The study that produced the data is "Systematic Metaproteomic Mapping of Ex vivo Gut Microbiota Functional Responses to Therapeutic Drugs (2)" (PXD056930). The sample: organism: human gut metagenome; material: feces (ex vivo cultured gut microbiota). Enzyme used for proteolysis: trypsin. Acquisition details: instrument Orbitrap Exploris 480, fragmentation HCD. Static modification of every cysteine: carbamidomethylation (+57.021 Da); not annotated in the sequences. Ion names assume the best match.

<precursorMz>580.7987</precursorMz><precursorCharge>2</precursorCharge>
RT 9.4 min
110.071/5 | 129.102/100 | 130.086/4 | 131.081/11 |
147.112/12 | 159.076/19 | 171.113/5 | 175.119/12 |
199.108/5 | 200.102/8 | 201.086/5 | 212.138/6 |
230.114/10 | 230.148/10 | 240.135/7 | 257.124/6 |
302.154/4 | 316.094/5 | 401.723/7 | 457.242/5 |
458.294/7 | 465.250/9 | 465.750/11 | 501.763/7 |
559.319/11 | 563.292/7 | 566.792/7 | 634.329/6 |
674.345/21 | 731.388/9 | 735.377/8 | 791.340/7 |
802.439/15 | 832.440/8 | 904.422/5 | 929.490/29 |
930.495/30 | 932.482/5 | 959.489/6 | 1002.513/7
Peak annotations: 674.345 [y6], 159.076 [b2], 802.439 [y7], 175.119 [y1], 131.081 [a2], 559.319 [y5], 230.114 [b3], 501.763 [y9++], 1002.513 [y9], 401.723 [y7++], 457.242 [y8-H2O++]
Candidate: SAAEKDAEIAR (99%)
PTMs: none
Theoretical neutral mass: 1159.5833 Da
Explained intensity: 27%
Bond coverage: 6 of 10
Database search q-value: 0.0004